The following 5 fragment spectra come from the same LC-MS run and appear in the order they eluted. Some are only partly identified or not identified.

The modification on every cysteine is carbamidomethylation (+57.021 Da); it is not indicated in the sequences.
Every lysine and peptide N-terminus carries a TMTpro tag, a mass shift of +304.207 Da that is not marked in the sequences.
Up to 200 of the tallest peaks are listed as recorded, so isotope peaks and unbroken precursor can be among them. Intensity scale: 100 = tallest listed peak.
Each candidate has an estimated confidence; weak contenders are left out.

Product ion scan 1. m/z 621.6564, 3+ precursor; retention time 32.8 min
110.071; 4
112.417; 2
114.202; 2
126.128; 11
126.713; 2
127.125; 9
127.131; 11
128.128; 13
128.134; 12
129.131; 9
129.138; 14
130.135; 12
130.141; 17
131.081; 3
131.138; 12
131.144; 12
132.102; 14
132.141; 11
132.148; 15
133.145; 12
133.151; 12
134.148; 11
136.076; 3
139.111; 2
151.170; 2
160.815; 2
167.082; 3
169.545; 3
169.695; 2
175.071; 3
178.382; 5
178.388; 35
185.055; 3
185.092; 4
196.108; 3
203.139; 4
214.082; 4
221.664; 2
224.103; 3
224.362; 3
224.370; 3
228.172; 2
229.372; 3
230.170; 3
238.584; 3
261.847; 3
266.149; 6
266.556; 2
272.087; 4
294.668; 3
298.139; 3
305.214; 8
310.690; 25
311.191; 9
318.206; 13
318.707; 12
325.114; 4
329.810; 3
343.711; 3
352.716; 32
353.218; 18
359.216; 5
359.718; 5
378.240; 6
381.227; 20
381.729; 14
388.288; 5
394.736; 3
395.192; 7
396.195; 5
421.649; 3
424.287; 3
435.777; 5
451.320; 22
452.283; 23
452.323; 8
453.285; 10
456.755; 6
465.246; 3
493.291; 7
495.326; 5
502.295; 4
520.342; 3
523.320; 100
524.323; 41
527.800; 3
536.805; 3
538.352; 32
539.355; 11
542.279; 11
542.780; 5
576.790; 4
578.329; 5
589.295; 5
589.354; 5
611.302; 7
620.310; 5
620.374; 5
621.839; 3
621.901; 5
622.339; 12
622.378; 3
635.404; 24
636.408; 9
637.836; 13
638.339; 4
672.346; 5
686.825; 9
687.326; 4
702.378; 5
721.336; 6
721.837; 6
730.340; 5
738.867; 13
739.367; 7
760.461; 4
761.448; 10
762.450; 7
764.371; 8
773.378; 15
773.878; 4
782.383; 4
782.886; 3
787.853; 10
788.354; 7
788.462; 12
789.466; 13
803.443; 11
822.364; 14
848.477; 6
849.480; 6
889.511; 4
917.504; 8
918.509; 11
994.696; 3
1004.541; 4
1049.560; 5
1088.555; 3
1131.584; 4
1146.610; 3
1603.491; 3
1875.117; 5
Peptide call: FAPPAESGS[Phospho]PSK
How sure: 99%
Close rivals: none in contention
Explained intensity: 56%
Taxon: Mus musculus
Neutral mass: 1861.947 Da
Peak identities: b2 = 523.320; b2 isotope = 524.323; y2 = 538.352; y4-H3PO4(2+) = 352.716; y3 = 635.404; b1 = 452.283; y1 = 451.320; y5-H3PO4(2+) = 381.227; y4-H3PO4(2+) isotope = 353.218; tag reporter = 130.141; tag reporter = 132.148; tag reporter = 129.138; y5-H3PO4(2+) isotope = 381.729; y3(2+) = 318.206; tag reporter = 128.128; b5 = 788.462; tag reporter = 133.151; tag reporter = 130.135; tag reporter = 131.144; tag reporter = 128.134; tag reporter = 133.145; tag reporter = 131.138; tag reporter = 127.131; y2 isotope = 539.355; tag reporter = 126.128; tag reporter = 134.148; tag reporter = 132.141; y5-H3PO4 = 761.448; b1 isotope = 453.285; tag reporter = 129.131; y3 isotope = 636.408; tag reporter = 127.125; b6 = 917.504; tag ion = 305.214; y1 isotope = 452.323; internal PPAE = 395.192; y5-H3PO4 isotope = 762.450; y6-H3PO4 = 848.477; y6-H3PO4 isotope = 849.480; internal APP = 266.149; a2 = 495.326; b7 = 1004.541; a5 = 760.461; a6 = 889.511; internal PS = 185.092; y2-H2O = 520.342; a1 = 424.287; internal PAE = 298.139; internal PS-H2O = 167.082

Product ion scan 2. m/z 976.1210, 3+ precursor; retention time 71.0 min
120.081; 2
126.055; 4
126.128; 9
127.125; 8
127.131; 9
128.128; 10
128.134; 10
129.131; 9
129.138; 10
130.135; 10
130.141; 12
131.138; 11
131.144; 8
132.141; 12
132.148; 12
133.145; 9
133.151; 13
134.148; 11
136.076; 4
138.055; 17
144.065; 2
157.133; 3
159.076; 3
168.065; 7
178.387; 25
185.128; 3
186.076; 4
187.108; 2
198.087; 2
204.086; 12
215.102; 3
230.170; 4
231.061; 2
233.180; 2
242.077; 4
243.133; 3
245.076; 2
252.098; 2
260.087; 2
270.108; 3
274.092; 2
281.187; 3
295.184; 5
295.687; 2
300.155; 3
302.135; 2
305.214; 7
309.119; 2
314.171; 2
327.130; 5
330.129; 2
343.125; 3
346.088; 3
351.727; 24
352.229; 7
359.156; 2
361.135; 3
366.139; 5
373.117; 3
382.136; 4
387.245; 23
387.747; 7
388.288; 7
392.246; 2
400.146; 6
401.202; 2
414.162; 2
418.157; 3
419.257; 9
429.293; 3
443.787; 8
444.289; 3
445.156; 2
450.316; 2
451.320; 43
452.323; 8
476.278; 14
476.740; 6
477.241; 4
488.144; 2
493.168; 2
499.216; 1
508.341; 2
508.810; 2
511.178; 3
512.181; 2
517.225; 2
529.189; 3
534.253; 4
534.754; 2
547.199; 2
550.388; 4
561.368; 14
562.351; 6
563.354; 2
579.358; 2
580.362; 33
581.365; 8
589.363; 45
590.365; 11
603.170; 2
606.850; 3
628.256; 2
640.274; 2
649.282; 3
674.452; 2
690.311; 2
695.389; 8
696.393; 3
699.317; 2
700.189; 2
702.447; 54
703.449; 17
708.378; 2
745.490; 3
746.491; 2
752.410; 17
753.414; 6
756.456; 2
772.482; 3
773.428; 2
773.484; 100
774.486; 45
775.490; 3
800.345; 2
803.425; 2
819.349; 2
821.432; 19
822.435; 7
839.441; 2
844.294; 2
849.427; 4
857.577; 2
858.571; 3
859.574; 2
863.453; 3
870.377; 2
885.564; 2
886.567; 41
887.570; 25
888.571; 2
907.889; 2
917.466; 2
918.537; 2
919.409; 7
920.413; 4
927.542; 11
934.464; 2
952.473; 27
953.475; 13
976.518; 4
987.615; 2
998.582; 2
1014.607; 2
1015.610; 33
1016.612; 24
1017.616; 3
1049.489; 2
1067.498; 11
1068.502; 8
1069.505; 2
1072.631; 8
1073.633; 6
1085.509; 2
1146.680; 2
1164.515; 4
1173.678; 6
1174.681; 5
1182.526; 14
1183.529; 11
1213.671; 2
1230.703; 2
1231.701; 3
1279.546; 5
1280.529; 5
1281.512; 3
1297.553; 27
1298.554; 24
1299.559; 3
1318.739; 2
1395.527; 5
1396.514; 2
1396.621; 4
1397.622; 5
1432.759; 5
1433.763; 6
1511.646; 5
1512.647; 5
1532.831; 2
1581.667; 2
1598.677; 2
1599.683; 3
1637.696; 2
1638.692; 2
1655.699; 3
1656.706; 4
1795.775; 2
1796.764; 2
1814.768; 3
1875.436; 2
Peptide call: NGILAIEGTGSDVDDDMS[Phospho]GDEK
How sure: 99%
Close rivals: none in contention
Explained intensity: 76%
Taxon: Mus musculus
Neutral mass: 2925.341 Da
Peak identities: b5 = 773.484; b4 = 702.447; b3 = 589.363; b5 isotope = 774.486; y1 = 451.320; b6 = 886.567; b7 = 1015.610; y2 = 580.362; y9-H3PO4 = 1297.553; y6-H3PO4 = 952.473; b6 isotope = 887.570; y9-H3PO4 isotope = 1298.554; b7 isotope = 1016.612; y5-H3PO4 = 821.432; y4 = 752.410; b4 isotope = 703.449; b2 = 476.278; a3 = 561.368; y8-H3PO4 = 1182.526; y6-H3PO4 isotope = 953.475; tag reporter = 133.151; tag reporter = 132.148; tag reporter = 130.141; tag reporter = 132.141; y7-H3PO4 = 1067.498; tag reporter = 134.148; y8-H3PO4 isotope = 1183.529; tag reporter = 131.138; b3 isotope = 590.365; tag reporter = 130.135; tag reporter = 128.128; tag reporter = 128.134; tag reporter = 129.138; tag reporter = 129.131; tag reporter = 133.145; tag reporter = 126.128; tag reporter = 127.131; b1 = 419.257; b8 = 1072.631; tag reporter = 127.125; y3 = 695.389; tag reporter = 131.144; y2 isotope = 581.365; y7-H3PO4 isotope = 1068.502; y1 isotope = 452.323; tag ion = 305.214; y5 = 919.409; y5-H3PO4 isotope = 822.435; b8 isotope = 1073.633; y4 isotope = 753.414; b12 isotope = 1433.763; b9 = 1173.678; y6-H3PO4(2+) = 476.740; y2-H2O = 562.351; b12 = 1432.759; b9 isotope = 1174.681; y11-H3PO4 = 1511.646; y10-H3PO4 isotope = 1397.622; y11-H3PO4 isotope = 1512.647; y9 = 1395.527; y10-H3PO4 = 1396.621; y6-H3PO4(2+) isotope = 477.241; y7-H3PO4(2+) = 534.253; internal GSD-H2O = 242.077; y5 isotope = 920.413; y13-H3PO4 isotope = 1656.706; b7 2nd isotope = 1017.616; internal LA = 185.128; y13-H3PO4 = 1655.699; b10 isotope = 1231.701; a6 = 858.571; y3 isotope = 696.393; a5 = 745.490; internal LA-CO = 157.133; internal DDD = 346.088; internal DV = 215.102; internal IE = 243.133; y9-H3PO4 2nd isotope = 1299.559; y12-H3PO4 isotope = 1599.683; internal TGSD = 361.135; internal GT = 159.076; internal IEG = 300.155; b5 2nd isotope = 775.490; y9-H3PO4(2+) = 649.282; internal GSD = 260.087; b6 2nd isotope = 888.571; internal DV-CO = 187.108; b5-NH3 = 756.456; a7 = 987.615; internal AIE = 314.171; b10 = 1230.703; internal GSDV = 359.156; y7-H3PO4(2+) isotope = 534.754; a4 = 674.452; internal DVDD = 445.156; internal IEGT = 401.202; internal DD = 231.061; internal DE = 245.076; y9 isotope = 1396.514; y12-H3PO4 = 1598.677; a6 isotope = 859.574; a5 isotope = 746.491; internal SDV = 302.135; y7-H3PO4 2nd isotope = 1069.505; b7-NH3 = 998.582; b10-NH3 = 1213.671; internal DVD = 330.129; y2-H2O isotope = 563.354

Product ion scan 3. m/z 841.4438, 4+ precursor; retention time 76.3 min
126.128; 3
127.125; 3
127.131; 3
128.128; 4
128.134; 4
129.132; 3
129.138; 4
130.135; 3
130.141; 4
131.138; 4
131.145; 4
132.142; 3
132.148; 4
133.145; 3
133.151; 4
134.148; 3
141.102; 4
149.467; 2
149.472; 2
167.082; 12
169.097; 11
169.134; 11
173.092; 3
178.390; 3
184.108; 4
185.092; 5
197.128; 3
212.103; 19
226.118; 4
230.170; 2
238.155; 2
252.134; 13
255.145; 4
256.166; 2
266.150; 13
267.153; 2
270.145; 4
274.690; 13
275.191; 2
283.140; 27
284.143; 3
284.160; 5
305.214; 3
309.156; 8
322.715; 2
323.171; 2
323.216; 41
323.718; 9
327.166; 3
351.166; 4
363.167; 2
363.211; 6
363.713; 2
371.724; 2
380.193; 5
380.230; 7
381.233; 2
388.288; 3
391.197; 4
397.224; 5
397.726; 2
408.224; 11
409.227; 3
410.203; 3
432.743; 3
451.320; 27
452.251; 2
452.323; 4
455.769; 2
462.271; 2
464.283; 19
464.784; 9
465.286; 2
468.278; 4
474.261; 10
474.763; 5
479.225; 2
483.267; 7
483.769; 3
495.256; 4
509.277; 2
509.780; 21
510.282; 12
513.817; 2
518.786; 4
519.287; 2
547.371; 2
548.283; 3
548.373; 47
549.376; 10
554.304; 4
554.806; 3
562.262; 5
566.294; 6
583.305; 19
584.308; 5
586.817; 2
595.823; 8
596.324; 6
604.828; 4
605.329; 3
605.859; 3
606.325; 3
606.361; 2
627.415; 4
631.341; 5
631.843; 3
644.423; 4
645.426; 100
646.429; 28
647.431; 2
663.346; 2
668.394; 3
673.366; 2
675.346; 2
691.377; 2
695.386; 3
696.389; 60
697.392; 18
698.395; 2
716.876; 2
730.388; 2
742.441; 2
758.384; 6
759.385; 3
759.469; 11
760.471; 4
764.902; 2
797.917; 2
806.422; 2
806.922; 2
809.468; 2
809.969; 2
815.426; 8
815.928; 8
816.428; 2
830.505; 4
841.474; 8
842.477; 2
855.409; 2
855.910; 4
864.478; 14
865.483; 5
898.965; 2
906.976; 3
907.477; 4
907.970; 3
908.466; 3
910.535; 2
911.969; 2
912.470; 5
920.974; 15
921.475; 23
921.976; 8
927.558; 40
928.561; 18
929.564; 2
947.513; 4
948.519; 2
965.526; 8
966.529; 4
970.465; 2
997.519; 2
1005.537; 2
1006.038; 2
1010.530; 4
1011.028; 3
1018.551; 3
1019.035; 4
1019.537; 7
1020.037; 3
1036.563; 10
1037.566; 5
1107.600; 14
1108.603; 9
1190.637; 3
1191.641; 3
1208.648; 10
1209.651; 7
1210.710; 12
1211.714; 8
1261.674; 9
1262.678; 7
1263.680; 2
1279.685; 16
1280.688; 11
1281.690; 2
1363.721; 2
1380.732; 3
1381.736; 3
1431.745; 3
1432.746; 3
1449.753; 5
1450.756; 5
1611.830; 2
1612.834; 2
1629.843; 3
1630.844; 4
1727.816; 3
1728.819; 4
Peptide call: YDIPATAATATS[Phospho]PTPNPVPSVPANPPK
How sure: 70%
Close rivals: YDIPATAATATSPT[Phospho]PNPVPSVPANPPK (prob. 25%)
Taxon: Mus musculus
Neutral mass: 3361.746 Da
Peak identities (top candidate): y3 = 645.426; b3 = 696.389; y2 = 548.373; y3(2+) = 323.216; y6 = 927.558; y3 isotope = 646.429; y1 = 451.320; internal PAN = 283.140; y6(2+) = 464.283; internal PN = 212.103; b2 = 583.305; b3 isotope = 697.392; y6 isotope = 928.561; b10 = 1279.685; b8 = 1107.600; b5 = 864.478; y2(2+) = 274.690; internal VPS-H2O = 266.150; internal PAT-H2O = 252.134; y9 = 1210.710; internal PS-H2O = 167.082; internal PNPV = 408.224; b10 isotope = 1280.688; internal PA = 169.097; internal PV-CO = 169.134; y4 = 759.469; b9 = 1208.648; b7 = 1036.563; y2 isotope = 549.376; y3(2+) isotope = 323.718; b10-H2O = 1261.674; y6(2+) isotope = 464.784; b8 isotope = 1108.603; b6 = 965.526; internal PNP = 309.156; y9 isotope = 1211.714; b10-H2O isotope = 1262.678; b9 isotope = 1209.651; internal PSVPAN = 566.294; b7 isotope = 1037.566; b2 isotope = 584.308; b12-H3PO4 isotope = 1450.756; b12-H3PO4 = 1449.753; internal VPS = 284.160; b5 isotope = 865.483; internal PS = 185.092; internal PANP = 380.193; b6 isotope = 966.529; tag reporter = 132.148; internal PN-CO = 184.108; b6-H2O = 947.513; b1 = 468.278; tag reporter = 128.134; internal PA-CO = 141.102; tag reporter = 129.138; tag reporter = 133.151; y1 isotope = 452.323; y5 = 830.505; tag reporter = 131.138; tag reporter = 131.145; y3-H2O = 627.415; tag reporter = 130.141; tag reporter = 128.128; y4 isotope = 760.471; b14-H2O isotope = 1728.819; internal PAT = 270.145; tag reporter = 127.131; tag ion = 305.214; tag reporter = 134.148; y9(2+) = 605.859; internal PNPV isotope = 409.227; b11 = 1380.732; tag reporter = 133.145; tag reporter = 126.128; tag reporter = 132.142; internal PAN isotope = 284.143; tag reporter = 130.135; b9-H2O = 1190.637; internal AT = 173.092; tag reporter = 129.132; b11 isotope = 1381.736; tag reporter = 127.125; internal PTPNPV = 606.325; b7-H2O = 1018.551; internal PV = 197.128; a3 = 668.394; b9-H2O isotope = 1191.641; internal PTPN = 410.203; b14-H2O = 1727.816; y13(2+) isotope = 809.969; b3 2nd isotope = 698.395; y3 2nd isotope = 647.431; y6 2nd isotope = 929.564; b6-H2O isotope = 948.519; internal VPS-H2O isotope = 267.153; b10 2nd isotope = 1281.690; y13(2+) = 809.468; y6-NH3 = 910.535; y4-NH3(2+) = 371.724; y6(2+) 2nd isotope = 465.286; y4-NH3 = 742.441; y9(2+) isotope = 606.361; internal PSVPA = 452.251; y6-NH3(2+) = 455.769; y7(2+) = 513.817; y2(2+) isotope = 275.191; b10-H2O 2nd isotope = 1263.680

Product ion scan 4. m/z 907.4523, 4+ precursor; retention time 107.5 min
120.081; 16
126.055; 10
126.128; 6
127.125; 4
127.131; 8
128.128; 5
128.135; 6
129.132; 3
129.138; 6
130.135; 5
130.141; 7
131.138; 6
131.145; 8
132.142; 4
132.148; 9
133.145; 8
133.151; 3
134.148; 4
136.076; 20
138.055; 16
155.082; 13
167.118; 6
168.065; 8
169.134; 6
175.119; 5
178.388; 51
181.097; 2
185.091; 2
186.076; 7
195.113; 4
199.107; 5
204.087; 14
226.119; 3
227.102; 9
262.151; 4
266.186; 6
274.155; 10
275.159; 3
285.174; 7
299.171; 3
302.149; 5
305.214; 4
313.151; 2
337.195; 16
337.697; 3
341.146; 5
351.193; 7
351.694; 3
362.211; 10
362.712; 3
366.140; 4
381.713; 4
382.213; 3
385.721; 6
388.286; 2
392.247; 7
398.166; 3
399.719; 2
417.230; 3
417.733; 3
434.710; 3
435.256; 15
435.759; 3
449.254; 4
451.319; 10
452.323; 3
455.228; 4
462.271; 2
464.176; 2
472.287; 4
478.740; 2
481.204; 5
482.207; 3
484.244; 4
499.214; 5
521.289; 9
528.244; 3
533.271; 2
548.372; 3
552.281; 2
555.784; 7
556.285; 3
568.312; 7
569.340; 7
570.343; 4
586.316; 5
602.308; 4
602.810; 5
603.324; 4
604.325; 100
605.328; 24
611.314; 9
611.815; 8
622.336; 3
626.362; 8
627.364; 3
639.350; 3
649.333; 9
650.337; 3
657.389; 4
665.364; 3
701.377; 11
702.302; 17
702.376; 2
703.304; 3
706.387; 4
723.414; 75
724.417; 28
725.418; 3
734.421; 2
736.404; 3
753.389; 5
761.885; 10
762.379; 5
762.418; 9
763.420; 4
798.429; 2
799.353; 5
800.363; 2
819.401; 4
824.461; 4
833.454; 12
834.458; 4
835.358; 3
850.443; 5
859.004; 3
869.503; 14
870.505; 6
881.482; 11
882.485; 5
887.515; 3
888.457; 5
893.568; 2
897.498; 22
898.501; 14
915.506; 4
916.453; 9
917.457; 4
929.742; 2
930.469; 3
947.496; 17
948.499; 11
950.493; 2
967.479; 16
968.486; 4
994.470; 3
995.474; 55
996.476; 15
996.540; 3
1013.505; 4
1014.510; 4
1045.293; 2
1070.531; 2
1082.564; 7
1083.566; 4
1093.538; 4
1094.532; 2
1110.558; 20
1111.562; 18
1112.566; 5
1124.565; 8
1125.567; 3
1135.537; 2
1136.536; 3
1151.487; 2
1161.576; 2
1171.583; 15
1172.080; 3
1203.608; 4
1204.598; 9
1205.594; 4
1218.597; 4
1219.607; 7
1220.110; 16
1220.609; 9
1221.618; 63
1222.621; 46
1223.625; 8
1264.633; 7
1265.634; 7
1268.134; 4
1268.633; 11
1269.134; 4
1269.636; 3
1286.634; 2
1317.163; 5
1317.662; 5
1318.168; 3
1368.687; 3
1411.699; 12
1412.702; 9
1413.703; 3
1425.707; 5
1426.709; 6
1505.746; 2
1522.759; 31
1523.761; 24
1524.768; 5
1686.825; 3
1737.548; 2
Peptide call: SET[Phospho]PPVPPPPPYLANYPGFPENGTPGPPISR
How sure: 99%
Close rivals: none in contention
Explained intensity: 64%
Taxon: Mus musculus
Neutral mass: 3625.780 Da
Peak identities: b3-H3PO4 = 604.325; y7 = 723.414; y12 = 1221.618; b6 = 995.474; y12 isotope = 1222.621; y15 = 1522.759; y7 isotope = 724.417; y15 isotope = 1523.761; b3-H3PO4 isotope = 605.328; b6-H3PO4 = 897.498; imm(Y) = 136.076; b3 = 702.302; y23(2+) isotope = 1220.110; imm(F) = 120.081; a6 = 967.479; b6 isotope = 996.476; b6-H3PO4 isotope = 898.501; internal PG = 155.082; b9-H2O = 1268.633; y9 = 881.482; b4-H3PO4 = 701.377; y7(2+) = 362.211; y15(2+) = 761.885; internal PPPPPY = 649.333; internal PE = 227.102; b2 = 521.289; y12(2+) = 611.314; y12-NH3 = 1204.598; tag reporter = 132.148; y23(2+) 2nd isotope = 1220.609; y6 = 626.362; y11 = 1124.565; y12(2+) isotope = 611.815; y12 2nd isotope = 1223.625; tag reporter = 127.131; tag reporter = 133.145; tag reporter = 131.145; tag reporter = 130.141; y5 = 569.340; y23(2+) = 1219.607; internal PPPYL = 568.312; y5(2+) = 285.174; b1 = 392.247; tag reporter = 126.128; y14 isotope = 1426.709; tag reporter = 129.138; internal PP-CO = 167.118; tag reporter = 131.138; tag reporter = 128.135; internal PENGT = 499.214; y15 2nd isotope = 1524.768; internal PEN = 341.146; y15(2+) isotope = 762.379; internal TP = 199.107; tag reporter = 128.128; b4 = 799.353; y14 = 1425.707; y1 = 175.119; internal PGF = 302.149; tag reporter = 130.135; y12-H2O(2+) isotope = 602.810; y9 isotope = 882.485; y4 = 472.287; y12-H2O = 1203.608; tag reporter = 134.148; tag reporter = 132.142; y8 = 824.461; y2 = 262.151; a6 isotope = 968.486; y24(2+) = 1268.134; y7-NH3 = 706.387; tag reporter = 127.125; tag ion = 305.214; internal PP = 195.113; y12-NH3 isotope = 1205.594; internal PPPY = 455.228; y5 isotope = 570.343; y12-H2O(2+) = 602.308; internal PPPPPY isotope = 650.337; internal PPPYLA = 639.350; tag reporter = 129.132; b3 isotope = 703.304; b9-H2O isotope = 1269.636; y11 isotope = 1125.567; tag reporter = 133.151; y7 2nd isotope = 725.418; internal PGFPE = 528.244; internal PPPPYL = 665.364; internal LAN = 299.171; y13 = 1368.687; y6 isotope = 627.364; internal PENG = 398.166; y7(2+) isotope = 362.712; b5-H3PO4 = 798.429; y15-NH3 = 1505.746; internal PPPPY = 552.281; b4-H3PO4 isotope = 702.376; internal PGPPI = 462.271; internal GTPG = 313.151; b4 isotope = 800.363; b9 = 1286.634; internal TP-H2O = 181.097

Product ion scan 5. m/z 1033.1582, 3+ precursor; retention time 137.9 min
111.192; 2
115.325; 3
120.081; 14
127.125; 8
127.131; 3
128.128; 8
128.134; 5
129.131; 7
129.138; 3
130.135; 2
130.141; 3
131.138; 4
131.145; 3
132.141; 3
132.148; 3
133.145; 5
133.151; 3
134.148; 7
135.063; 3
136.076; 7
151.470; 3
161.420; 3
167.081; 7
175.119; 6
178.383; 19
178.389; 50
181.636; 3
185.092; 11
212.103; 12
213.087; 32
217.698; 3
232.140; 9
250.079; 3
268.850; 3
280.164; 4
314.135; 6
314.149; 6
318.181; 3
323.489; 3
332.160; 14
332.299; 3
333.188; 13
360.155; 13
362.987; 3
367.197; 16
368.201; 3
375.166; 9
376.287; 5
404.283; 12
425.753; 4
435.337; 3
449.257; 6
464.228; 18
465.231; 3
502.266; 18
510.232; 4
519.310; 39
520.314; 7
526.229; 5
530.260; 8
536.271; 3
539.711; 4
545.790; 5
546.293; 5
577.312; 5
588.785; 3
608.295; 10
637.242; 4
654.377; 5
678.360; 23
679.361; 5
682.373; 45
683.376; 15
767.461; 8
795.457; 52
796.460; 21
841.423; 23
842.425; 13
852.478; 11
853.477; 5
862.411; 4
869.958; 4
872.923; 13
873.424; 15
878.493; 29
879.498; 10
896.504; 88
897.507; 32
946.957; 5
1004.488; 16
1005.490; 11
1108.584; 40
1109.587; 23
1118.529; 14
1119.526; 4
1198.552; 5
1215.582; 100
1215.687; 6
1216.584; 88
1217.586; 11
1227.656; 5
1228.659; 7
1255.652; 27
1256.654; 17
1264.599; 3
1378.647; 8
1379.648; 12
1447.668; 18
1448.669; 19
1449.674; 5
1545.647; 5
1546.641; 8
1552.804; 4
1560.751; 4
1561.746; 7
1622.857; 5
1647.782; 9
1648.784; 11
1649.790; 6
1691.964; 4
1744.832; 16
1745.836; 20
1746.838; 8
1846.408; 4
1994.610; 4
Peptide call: VDYLTPDFPSLS[Phospho]YPNYYTLMTGR
How sure: 98%
Close rivals: none in contention
Explained intensity: 82%
Taxon: Mus musculus
Neutral mass: 3096.453 Da
Peak identities: y10 = 1215.582; y10 isotope = 1216.584; b5 = 896.504; b4 = 795.457; b3 = 682.373; b7 = 1108.584; b2 = 519.310; b5 isotope = 897.507; internal PD = 213.087; b5-H2O = 878.493; b8 = 1255.652; b7 isotope = 1109.587; y7 = 841.423; y6 = 678.360; b4 isotope = 796.460; y15-H3PO4 isotope = 1745.836; y12-H3PO4 isotope = 1448.669; y12-H3PO4 = 1447.668; y4 = 464.228; b8 isotope = 1256.654; y8 = 1004.488; y15-H3PO4 = 1744.832; b3 isotope = 683.376; y15-H3PO4(2+) isotope = 873.424; imm(F) = 120.081; internal FPS = 332.160; y9 = 1118.529; y7 isotope = 842.425; y15-H3PO4(2+) = 872.923; y3 = 333.188; internal PDF = 360.155; y11 isotope = 1379.648; b1 = 404.283; internal PN = 212.103; y10 2nd isotope = 1217.586; y14-H3PO4 isotope = 1648.784; y8 isotope = 1005.490; internal PS = 185.092; y10(2+) = 608.295; b5-H2O isotope = 879.498; y2 = 232.140; y14-H3PO4 = 1647.782; internal YPN = 375.166; y15-H3PO4 2nd isotope = 1746.838; a4 = 767.461; y11 = 1378.647; tag reporter = 127.125; y12 isotope = 1546.641; tag reporter = 128.128; tag reporter = 134.148; tag reporter = 129.131; y13-H3PO4 isotope = 1561.746; internal PS-H2O = 167.081; imm(Y) = 136.076; b2 isotope = 520.314; y1 = 175.119; internal FPS-H2O = 314.149; internal TPD = 314.135; y14-H3PO4 2nd isotope = 1649.790; a3 = 654.377; y10-NH3 = 1198.552; y5 = 577.312; y12 = 1545.647; y12-H3PO4 2nd isotope = 1449.674; a1 = 376.287; y6 isotope = 679.361; tag reporter = 128.134; a8 = 1227.656; tag reporter = 133.145; y9 isotope = 1119.526; tag reporter = 131.138; y13-H3PO4 = 1560.751; y4 isotope = 465.231; tag reporter = 132.141; tag reporter = 131.145; tag reporter = 127.131; tag reporter = 129.138; tag reporter = 130.141; tag reporter = 133.151; tag reporter = 132.148; tag reporter = 130.135

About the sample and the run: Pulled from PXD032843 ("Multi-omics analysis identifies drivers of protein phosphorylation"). Source organism: Mus musculus. The study asks which genetic factors drive protein phosphorylation across genetically diverse mice. Heart, kidney and liver from one male and one female mouse of each of 58 Collaborative Cross strains were profiled for proteins, phosphopeptides and transcripts. Phosphorylation QTL were mapped and mediation analysis identified kinases and other regulators. Each run is a TMT multiplex of many mice. The digesting enzyme was trypsin. Precursor fragmentation: HCD.